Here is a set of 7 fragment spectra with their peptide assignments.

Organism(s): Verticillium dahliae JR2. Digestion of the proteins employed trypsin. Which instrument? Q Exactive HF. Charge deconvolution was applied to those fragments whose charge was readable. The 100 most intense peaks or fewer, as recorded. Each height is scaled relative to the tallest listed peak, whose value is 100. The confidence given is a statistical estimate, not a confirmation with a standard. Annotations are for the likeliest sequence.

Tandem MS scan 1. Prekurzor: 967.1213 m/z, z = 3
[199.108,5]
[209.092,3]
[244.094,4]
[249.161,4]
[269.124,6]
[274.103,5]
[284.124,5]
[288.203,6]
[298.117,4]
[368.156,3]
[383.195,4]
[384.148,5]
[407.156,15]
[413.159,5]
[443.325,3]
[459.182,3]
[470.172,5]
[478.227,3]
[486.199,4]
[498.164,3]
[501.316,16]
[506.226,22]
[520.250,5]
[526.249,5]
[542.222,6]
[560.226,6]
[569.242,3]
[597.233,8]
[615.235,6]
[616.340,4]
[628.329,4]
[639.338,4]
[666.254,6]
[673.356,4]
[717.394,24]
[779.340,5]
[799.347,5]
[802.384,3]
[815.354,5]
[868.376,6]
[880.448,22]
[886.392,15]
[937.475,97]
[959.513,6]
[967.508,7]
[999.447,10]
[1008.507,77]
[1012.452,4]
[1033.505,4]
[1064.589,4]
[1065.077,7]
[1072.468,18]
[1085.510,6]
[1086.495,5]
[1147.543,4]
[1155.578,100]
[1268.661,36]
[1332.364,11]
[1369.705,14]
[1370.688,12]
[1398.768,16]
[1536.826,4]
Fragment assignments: 288.203: y2 | 501.316: y4 | 616.340: y5 | 717.394: y6 | 880.448: y7 | 937.475: y8 | 1008.507: y9 | 1155.578: y10 | 1268.661: y11 | 1369.705: y12 | 615.235: b5 | 815.354: b7 | 886.392: b8 | 1072.468: b9 | 209.092: b2-H2O | 498.164: b4-H2O | 597.233: b5-H2O | 868.376: b8-H2O | 199.108: a2 | 244.094: internal ADG | 274.103: internal SAD | 486.199: internal PEC[+57.0215]V
Putative peptide: EPEC[+57.0215]VSLAWSADGQTLFAGYTDNVIR 0.99
Intensity explained: 66% | Precursor neutral mass: 2898.342 Da | Residues the ladder does not order: E1-V5, S6-L7, S10-Q14, N23-V24, I25-R26

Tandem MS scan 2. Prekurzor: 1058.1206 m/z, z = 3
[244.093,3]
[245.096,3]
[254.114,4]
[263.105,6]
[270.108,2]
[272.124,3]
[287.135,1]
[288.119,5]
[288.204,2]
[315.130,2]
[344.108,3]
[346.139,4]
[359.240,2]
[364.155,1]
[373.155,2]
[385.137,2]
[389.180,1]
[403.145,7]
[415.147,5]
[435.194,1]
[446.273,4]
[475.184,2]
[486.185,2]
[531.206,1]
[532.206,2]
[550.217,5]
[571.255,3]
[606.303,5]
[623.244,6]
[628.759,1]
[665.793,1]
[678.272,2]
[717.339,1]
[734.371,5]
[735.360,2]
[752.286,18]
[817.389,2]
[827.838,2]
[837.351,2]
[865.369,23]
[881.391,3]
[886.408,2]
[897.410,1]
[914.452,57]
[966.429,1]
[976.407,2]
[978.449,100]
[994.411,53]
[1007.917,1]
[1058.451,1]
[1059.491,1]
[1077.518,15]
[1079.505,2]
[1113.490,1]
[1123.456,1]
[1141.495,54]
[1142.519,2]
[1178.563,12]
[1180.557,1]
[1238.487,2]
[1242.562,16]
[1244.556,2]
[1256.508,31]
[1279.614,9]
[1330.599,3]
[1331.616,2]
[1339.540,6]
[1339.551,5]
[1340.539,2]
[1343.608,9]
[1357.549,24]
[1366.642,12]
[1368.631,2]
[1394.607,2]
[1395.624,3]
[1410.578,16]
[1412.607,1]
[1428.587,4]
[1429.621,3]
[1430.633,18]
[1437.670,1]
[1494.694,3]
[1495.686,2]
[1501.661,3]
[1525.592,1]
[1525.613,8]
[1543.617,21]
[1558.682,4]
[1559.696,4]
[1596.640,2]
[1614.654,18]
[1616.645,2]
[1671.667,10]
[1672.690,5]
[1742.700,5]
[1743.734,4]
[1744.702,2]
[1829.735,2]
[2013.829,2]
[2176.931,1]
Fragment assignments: 288.204: y2 | 359.240: y3 | 446.273: y4 | 606.303: y5 | 734.371: y6 | 881.391: y7 | 978.449: y8 | 571.255: y9²⁺ | 1242.562: y10 | 1343.608: y11 | 1430.633: y12 | 1501.661: y13 | 1558.682: y14 | 344.108: b3 | 415.147: b4 | 486.185: b5 | 623.244: b6 | 752.286: b7 | 865.369: b8 | 994.411: b9 | 1141.495: b10 | 1256.508: b11 | 628.759: b11²⁺ | 1357.549: b12 | 1428.587: b13 | 1543.617: b14 | 1614.654: b15 | 1671.667: b16 | 1742.700: b17 | 1829.735: b18 | 717.339: y6-NH3 | 914.452: y8-CH4SO | 1077.518: y9-CH4SO | 1178.563: y10-CH4SO | 1279.614: y11-CH4SO | 1366.642: y12-CH4SO | 1412.607: y12-H2O | 1437.670: y13-CH4SO | 1494.694: y14-CH4SO | 1007.917: y19-NH3²⁺ | 976.407: b9-H2O | 1123.456: b10-H2O | 1238.487: b11-H2O | 1339.540: b12-H2O | 1410.578: b13-H2O | 1525.613: b14-H2O | 1596.640: b15-H2O | 2013.829: b20-H2O | 2176.931: b21-H2O | 1113.490: a10 | 244.093: internal DAG | 245.096: internal PM[+15.9949] | 263.105: internal FD | 270.108: internal DTA-H2O | 287.135: internal AGAS | 288.119: internal DTA | 315.130: internal ADAG | 373.155: internal PM[+15.9949]Q | 403.145: internal DTAD | 1340.539: b12-H2O iso1 | 1495.686: y14-CH4SO iso1 | 1559.696: y14 iso1
Putative peptide: [+42.0106]-ADDAAHELEFDTADAGASTTYPM[+15.9949]QC[+57.0215]SALR 0.99
Intensity explained: 89% | Precursor neutral mass: 3171.340 Da | Residues the ladder does not order: A1-D3, L28-R29

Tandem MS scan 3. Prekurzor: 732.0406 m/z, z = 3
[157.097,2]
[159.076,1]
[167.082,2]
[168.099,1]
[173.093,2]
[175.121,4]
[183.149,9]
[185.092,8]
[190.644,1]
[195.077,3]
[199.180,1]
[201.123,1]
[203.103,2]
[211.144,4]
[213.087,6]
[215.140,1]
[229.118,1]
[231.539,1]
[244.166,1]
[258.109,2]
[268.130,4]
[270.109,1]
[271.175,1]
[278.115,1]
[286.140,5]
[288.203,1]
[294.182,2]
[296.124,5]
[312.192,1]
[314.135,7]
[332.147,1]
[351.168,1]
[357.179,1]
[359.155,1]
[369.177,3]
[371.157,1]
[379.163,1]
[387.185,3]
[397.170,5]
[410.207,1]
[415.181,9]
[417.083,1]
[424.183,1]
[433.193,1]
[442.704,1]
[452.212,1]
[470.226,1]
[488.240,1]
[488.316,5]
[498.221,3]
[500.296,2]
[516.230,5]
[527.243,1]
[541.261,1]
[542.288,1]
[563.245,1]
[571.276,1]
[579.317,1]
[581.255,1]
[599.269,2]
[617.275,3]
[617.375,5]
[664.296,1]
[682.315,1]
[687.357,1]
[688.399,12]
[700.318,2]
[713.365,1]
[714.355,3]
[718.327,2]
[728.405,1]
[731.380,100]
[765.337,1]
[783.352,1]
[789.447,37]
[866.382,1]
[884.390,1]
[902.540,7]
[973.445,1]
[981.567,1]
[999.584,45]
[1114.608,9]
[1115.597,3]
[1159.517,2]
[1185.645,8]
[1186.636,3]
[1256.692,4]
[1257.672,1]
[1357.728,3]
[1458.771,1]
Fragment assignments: 175.121: y1 | 288.203: y2 | 488.316: y4 | 688.399: y6 | 789.447: y7 | 902.540: y8 | 999.584: y9 | 500.296: y9²⁺ | 1114.608: y10 | 1185.645: y11 | 1256.692: y12 | 1357.728: y13 | 1458.771: y14 | 332.147: b3 | 433.193: b4 | 271.175: y2-NH3 | 981.567: y9-H2O | 213.087: b2-H2O | 314.135: b3-H2O | 415.181: b4-H2O | 516.230: b5-H2O | 617.275: b6-H2O | 718.327: b7-H2O | 203.103: a2 | 173.093: internal TA | 183.149: internal PI-CO | 201.123: internal SI | 211.144: internal PI | 215.140: internal IT | 258.109: internal AAD | 294.182: internal PIT-H2O | 312.192: internal PIT | 359.155: internal TAAD
Putative peptide: [+42.0106]-STTTTTTTTAADPITAESILR 0.99
Intensity explained: 51% | Precursor neutral mass: 2193.100 Da | Residues the ladder does not order: S1-T3, A16-E17, S18-I19

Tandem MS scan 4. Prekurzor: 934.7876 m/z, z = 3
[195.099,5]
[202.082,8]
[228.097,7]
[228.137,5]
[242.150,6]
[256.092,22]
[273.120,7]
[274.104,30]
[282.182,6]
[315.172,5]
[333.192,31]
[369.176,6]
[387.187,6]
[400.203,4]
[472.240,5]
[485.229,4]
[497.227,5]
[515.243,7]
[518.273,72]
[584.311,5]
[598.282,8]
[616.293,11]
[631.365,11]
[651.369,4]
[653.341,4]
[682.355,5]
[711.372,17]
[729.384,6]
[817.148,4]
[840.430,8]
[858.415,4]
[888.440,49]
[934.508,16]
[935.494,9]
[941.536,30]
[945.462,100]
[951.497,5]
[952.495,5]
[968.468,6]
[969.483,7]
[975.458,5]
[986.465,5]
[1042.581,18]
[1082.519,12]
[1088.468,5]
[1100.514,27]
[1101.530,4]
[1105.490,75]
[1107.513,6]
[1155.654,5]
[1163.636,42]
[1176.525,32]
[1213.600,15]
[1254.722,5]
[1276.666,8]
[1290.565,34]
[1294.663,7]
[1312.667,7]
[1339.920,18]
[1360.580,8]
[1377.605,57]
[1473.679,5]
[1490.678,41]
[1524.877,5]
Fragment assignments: 333.192: y2 | 518.273: y4 | 631.365: y5 | 888.440: y7 | 945.462: y8 | 1105.490: y9 | 1176.525: y10 | 1290.565: y11 | 1377.605: y12 | 1490.678: y13 | 274.104: b3 | 387.187: b4 | 515.243: b5 | 616.293: b6 | 729.384: b7 | 858.415: b8 | 986.465: b10 | 1100.514: b12 | 1213.600: b13 | 1312.667: b14 | 1088.468: y9-NH3 | 1360.580: y12-NH3 | 1473.679: y13-NH3 | 256.092: b3-H2O | 369.176: b4-H2O | 497.227: b5-H2O | 598.282: b6-H2O | 711.372: b7-H2O | 968.468: b10-H2O | 1082.519: b12-H2O | 1294.663: b14-H2O | 202.082: internal SN | 242.150: internal LQ | 273.120: internal SNA | 472.240: internal QTLE
Putative peptide: DGTLQTLEGAGGIVLSNAC[+57.0215]GPC[+57.0215]IGQWK 0.99
Intensity explained: 74% | Precursor neutral mass: 2801.341 Da | Residues the ladder does not order: D1-T3, G9-A10, P21-C22, G24-Q25, W26-K27

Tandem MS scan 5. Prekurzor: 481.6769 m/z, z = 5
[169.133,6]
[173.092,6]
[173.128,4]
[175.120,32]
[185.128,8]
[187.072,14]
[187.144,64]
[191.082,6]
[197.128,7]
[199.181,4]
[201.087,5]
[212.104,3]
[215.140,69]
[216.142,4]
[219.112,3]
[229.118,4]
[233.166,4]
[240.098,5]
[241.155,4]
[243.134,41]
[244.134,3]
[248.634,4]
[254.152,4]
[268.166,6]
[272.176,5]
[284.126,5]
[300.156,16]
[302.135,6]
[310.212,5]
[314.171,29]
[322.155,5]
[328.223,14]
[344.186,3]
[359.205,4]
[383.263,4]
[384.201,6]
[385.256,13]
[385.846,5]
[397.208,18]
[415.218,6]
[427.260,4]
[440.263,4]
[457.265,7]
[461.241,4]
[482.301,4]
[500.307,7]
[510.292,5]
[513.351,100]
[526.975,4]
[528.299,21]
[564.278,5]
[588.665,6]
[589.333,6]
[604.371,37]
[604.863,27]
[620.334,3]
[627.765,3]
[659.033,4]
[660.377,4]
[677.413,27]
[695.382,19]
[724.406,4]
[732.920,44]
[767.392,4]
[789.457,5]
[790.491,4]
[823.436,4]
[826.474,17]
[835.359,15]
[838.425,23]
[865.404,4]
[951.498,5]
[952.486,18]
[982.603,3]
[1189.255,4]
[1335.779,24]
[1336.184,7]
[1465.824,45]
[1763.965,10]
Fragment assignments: 175.120: y1 | 385.256: y3 | 513.351: y4 | 826.474: y7 | 604.371: y10²⁺ | 1335.779: y11 | 732.920: y12²⁺ | 789.457: y13²⁺ | 1763.965: y15 | 588.665: y15³⁺ | 215.140: b2 | 328.223: b3 | 457.265: b4 | 528.299: b5 | 526.975: b14³⁺ | 724.406: y12-NH3²⁺ | 197.128: b2-H2O | 310.212: b3-H2O | 510.292: b5-H2O | 187.144: a2 | 500.307: a5 | 173.092: internal EA-CO | 185.128: internal AI | 187.072: internal DA | 201.087: internal EA | 229.118: internal ID | 243.134: internal LE | 300.156: internal AID | 314.171: internal LEA | 695.382: internal PKRPTD | 216.142: b2 iso1
Putative peptide: TLLEAIDAIEQPKRPTDKPLR 0.99
Intensity explained: 64% | Precursor neutral mass: 2403.348 Da | Residues the ladder does not order: T1-L2, D7-A8, P12-R14, P15-D17, P19-L20

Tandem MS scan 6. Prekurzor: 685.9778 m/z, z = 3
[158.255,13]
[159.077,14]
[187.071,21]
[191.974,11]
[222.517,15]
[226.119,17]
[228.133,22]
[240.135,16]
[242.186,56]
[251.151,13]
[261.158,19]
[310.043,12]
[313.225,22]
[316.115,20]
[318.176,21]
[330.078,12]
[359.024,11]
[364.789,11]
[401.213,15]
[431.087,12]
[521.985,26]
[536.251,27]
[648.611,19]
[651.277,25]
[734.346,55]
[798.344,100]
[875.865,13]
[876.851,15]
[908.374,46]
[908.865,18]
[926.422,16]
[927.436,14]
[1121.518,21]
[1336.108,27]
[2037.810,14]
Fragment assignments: 261.158: y2 | 318.176: y3 | 536.251: y5 | 651.277: y6 | 798.344: y7 | 242.186: b2 | 313.225: b3 | 401.213: y4-CH4SO | 734.346: y7-CH4SO | 316.115: internal ADE
Putative peptide: LKADEGEEEEKFDAM[+15.9949]GNK 0.90
Intensity explained: 46% | Precursor neutral mass: 2054.912 Da | Residues the ladder does not order: L1-K2, D4-K11, A14-M15, N17-K18

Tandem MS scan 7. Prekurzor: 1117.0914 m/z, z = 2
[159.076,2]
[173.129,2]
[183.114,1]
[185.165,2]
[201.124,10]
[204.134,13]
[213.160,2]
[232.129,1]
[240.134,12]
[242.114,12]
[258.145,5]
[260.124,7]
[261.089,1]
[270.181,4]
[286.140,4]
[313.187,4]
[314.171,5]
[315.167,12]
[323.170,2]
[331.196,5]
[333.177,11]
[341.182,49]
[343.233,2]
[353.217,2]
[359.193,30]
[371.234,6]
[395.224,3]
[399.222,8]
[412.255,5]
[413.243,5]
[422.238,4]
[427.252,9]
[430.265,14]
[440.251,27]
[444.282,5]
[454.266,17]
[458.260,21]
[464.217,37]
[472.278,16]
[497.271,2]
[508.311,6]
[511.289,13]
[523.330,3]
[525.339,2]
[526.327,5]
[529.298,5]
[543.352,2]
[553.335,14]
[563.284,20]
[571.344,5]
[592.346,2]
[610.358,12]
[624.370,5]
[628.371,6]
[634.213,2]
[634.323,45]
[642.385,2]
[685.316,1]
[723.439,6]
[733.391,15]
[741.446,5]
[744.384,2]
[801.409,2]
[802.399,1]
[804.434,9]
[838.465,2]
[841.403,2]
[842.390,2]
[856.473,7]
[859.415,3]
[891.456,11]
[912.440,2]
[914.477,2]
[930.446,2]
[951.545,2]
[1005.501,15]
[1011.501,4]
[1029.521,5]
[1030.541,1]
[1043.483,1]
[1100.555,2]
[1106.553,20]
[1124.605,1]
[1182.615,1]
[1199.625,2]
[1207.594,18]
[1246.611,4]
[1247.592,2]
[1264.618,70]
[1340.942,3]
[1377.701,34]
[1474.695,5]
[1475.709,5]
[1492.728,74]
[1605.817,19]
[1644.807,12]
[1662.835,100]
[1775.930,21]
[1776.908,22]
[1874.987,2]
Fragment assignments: 204.134: y2 | 333.177: y3 | 464.217: y4 | 563.284: y5 | 634.323: y6 | 733.391: y7 | 804.434: y8 | 891.456: y9 | 1005.501: y10 | 1106.553: y11 | 1207.594: y12 | 1264.618: y13 | 1377.701: y14 | 1492.728: y15 | 1605.817: y16 | 1662.835: y17 | 1775.930: y18 | 1874.987: y19 | 201.124: b2 | 258.145: b3 | 359.193: b4 | 458.260: b5 | 571.344: b6 | 628.371: b7 | 741.446: b8 | 856.473: b9 | 315.167: y3-H2O | 1246.611: y13-H2O | 1247.592: y13-NH3 | 1644.807: y17-H2O | 183.114: b2-H2O | 240.134: b3-H2O | 341.182: b4-H2O | 440.251: b5-H2O | 553.335: b6-H2O | 610.358: b7-H2O | 723.439: b8-H2O | 838.465: b9-H2O | 951.545: b10-H2O | 173.129: a2 | 331.196: a4 | 430.265: a5 | 543.352: a6 | 159.076: internal TG | 185.165: internal VI-CO | 213.160: internal VI | 242.114: internal TGT-H2O | 260.124: internal TGT | 261.089: internal ME | 270.181: internal VIG | 286.140: internal GID | 399.222: internal IGID
Putative peptide: VTGTVIGIDLGTTNSAVAVMEGK 0.99
Intensity explained: 80% | Precursor neutral mass: 2232.168 Da | Residues the ladder does not order: V1-T2, G22-K23